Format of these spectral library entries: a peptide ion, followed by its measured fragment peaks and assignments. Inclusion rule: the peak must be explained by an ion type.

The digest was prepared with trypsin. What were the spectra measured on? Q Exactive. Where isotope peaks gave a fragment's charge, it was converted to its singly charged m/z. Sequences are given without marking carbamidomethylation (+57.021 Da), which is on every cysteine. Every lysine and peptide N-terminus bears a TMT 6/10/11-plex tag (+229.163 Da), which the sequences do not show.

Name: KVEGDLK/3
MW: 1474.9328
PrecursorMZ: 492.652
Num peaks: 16
230.170 705 intact tag
376.276 278 y1
489.360 410 y2
559.433 223 a1
587.428 203 b1
604.387 25 y3
658.501 141 a2
686.498 67 b2
772.440 28 y5-H2O
787.545 99 a3
790.451 104 y5
815.539 165 b3
889.519 142 y6
987.588 750 b5
1100.672 61 b6
1475.940 999 precursor
Est. probability: 95%